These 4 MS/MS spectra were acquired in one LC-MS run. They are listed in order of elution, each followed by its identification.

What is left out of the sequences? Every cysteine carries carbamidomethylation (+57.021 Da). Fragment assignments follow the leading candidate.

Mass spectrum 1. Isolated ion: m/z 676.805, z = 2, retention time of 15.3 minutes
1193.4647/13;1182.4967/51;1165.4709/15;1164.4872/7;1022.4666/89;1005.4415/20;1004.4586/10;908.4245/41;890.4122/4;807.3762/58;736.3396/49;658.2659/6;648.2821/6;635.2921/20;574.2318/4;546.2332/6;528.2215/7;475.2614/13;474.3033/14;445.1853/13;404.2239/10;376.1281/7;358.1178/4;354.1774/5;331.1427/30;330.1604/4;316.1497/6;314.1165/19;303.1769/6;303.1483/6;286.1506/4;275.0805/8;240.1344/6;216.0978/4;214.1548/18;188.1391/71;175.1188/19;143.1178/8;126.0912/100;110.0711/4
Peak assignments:
175.1188: y1
303.1769: y2
404.2239: y3
475.2614: y4
635.2921: y5
736.3396: y6
807.3762: y7
908.4245: y8
1022.4666: y9
1182.4967: y10
331.1427: b2
445.1853: b3
546.2332: b4
286.1506: y2-NH3
890.4122: y8-H2O
1004.4586: y9-H2O
1005.4415: y9-NH3
1164.4872: y10-H2O
1165.4709: y10-NH3
314.1165: b2-NH3
528.2215: b4-H2O
143.1178: a1
303.1483: a2
216.0978: internal NT
275.0805: internal CN
358.1178: internal CNT-H2O
376.1281: internal CNT
Possible identities:
  [Acetyl]-KCNTATCATQR	almost certain
Calculated monoisotopic mass: 1351.5973 Da
Intensity explained: 67%
Source protein: Islet amyloid polypeptide (IAPP, P10997)

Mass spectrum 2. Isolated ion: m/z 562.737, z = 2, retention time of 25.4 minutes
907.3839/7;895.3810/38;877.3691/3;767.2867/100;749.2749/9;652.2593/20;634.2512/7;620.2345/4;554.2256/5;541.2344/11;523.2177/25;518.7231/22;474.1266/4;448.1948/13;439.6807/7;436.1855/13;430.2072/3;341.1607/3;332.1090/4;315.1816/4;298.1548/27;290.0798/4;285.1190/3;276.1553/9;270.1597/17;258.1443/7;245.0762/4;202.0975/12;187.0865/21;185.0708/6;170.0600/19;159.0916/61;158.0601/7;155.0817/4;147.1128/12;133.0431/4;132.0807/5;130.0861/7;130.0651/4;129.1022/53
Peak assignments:
147.1128: y1
276.1553: y2
436.1855: y3
523.2177: y4
652.2593: y5
767.2867: y6
895.3810: y7
448.1948: y7++
129.1022: y1-H2O
130.0861: y1-NH3
258.1443: y2-H2O
634.2512: y5-H2O
749.2749: y6-H2O
877.3691: y7-H2O
439.6807: y7-NH3++
341.1607: b2-NH3
202.0975: a1
554.2256: precursor-NH3++
245.0762: internal DE
290.0798: internal CE
332.1090: internal DES
133.0431: imm(C(cam))
159.0916: imm(W)
Possible identities:
  [Carbamyl]-WKDESCEK	almost certain
Calculated monoisotopic mass: 1123.4604 Da
Intensity explained: 71%
Source protein: Lithostathine-1-beta (REG1B, P48304)

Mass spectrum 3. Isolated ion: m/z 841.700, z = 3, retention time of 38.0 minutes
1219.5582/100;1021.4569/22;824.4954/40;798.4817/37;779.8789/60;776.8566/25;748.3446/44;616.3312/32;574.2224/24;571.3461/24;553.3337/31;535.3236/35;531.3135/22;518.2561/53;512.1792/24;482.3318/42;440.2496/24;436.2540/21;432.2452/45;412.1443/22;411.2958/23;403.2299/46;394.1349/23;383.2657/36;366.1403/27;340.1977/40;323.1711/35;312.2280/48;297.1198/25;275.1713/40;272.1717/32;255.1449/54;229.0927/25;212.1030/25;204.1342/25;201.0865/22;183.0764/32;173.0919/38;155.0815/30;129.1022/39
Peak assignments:
204.1342: y2
275.1713: y3
403.2299: y4
518.2561: y5
748.3446: y7
1021.4569: y9
1219.5582: y11
779.8789: y14++
201.0865: b2
129.1022: y1-H2O
183.0764: b2-H2O
297.1198: b3-H2O
412.1443: b4-NH3
574.2224: b5-H2O
173.0919: a2
340.1977: internal PNK
Possible identities:
  EANNYEEDPNKPTSWTEN[Deamidated]QAGK	highly likely
  EANNYEEDPNKPTSWTENQ[Deamidated]AGK	less likely
Positional isomers that this scan does not fully resolve.
Calculated monoisotopic mass: 2522.0834 Da
Intensity explained: 45%
Source protein: Secretogranin-3 (SCG3, Q8WXD2)

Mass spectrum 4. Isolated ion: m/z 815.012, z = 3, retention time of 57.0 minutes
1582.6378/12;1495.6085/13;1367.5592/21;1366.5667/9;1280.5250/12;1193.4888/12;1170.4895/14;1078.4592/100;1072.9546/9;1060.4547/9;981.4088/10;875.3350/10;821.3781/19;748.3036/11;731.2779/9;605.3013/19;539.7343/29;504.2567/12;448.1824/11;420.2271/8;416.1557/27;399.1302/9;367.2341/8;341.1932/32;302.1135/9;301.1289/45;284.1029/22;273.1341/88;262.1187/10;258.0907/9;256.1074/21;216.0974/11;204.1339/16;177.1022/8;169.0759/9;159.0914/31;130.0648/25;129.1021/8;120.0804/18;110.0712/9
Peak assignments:
204.1339: y2
341.1932: y3
504.2567: y4
605.3013: y5
821.3781: y7
981.4088: y8
1078.4592: y9
539.7343: y9++
1193.4888: y10
1280.5250: y11
1367.5592: y12
1495.6085: y14
1582.6378: y15
301.1289: b2
416.1557: b3
748.3036: b7
129.1021: y1-H2O
1060.4547: y9-H2O
284.1029: b2-NH3
399.1302: b3-NH3
731.2779: b7-NH3
273.1341: a2
216.0974: internal SGA
258.0907: internal PC
262.1187: internal GFG
302.1135: internal WD
110.0712: imm(H)
120.0804: imm(F)
159.0914: imm(W)
Possible identities:
  NWDAGFGLSGASSN[Deamidated]PCSETYHGK	almost certain
Calculated monoisotopic mass: 2442.0183 Da
Intensity explained: 83%
Source protein: Carboxypeptidase A1 (CPA1, P15085)

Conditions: The biological material was derived from Homo sapiens. The sample: clinical group: histologically normal; time: adult; material: pancreas; extract: basic reversed-phase peptide fractionation; method: basic reversed-phase fractionation, LTQ Orbitrap Elite; fraction: 12. Protein digestion was performed with trypsin. Fragmentation = HCD.